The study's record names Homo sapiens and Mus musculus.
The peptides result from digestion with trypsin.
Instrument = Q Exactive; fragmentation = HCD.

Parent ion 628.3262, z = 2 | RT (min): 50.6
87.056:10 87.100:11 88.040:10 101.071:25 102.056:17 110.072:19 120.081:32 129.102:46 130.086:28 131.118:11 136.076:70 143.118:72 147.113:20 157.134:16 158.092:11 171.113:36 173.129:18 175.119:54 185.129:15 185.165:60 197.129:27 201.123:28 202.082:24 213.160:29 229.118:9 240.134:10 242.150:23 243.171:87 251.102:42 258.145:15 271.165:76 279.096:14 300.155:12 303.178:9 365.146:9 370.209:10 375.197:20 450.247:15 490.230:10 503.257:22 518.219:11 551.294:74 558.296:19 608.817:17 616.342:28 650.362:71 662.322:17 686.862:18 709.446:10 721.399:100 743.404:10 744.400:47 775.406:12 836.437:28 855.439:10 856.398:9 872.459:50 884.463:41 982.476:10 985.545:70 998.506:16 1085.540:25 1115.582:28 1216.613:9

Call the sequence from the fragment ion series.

The uncharged mass of the precursor at m/z 628.3262 (2+) is 1254.638 Da.

Reading the y ions from the C-terminus, with water plus a proton (19.018) as the start:
y1 175.119: +156.101 = R
y2 303.178: +128.059 = Q
y3 450.247: +147.069 = F
y4 551.294: +101.047 = T
y5 650.362: +99.068 = V
y6 721.399: +71.037 = A
y7 884.463: +163.064 = Y
y8 998.506: +114.043 = N
y9 1085.540: +87.034 = S
Spacing between the final y ion and MH+: 170.11 = perhaps A + V, or G + L/I (order unknown)

Stepping through the b ions from the N-terminus, beginning from a proton (1.007):
b2 171.113: +170.106 = perhaps A + V, or G + L/I (order unknown)
b3 258.145: +87.032 = S

What the steps support is {170.106}SNYAVTFQR; they leave the rest open.

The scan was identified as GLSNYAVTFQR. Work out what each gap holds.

GL weighs 170.106, for the gap of 170.106.
The peptide's calculated mass is 1254.636 Da.

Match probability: 0.99
Ion assignments: 175.12 -> y1, 303.18 -> y2, 450.25 -> y3, 551.29 -> y4, 650.36 -> y5, 721.40 -> y6, 884.46 -> y7, 998.51 -> y8, 1085.54 -> y9, 171.11 -> b2, 258.15 -> b3, 158.09 -> y1-NH3, 240.13 -> b3-H2O, 143.12 -> a2, 365.15 -> int(SNY), 87.06 -> N immonium, 101.07 -> Q immonium, 120.08 -> F immonium, 136.08 -> Y immonium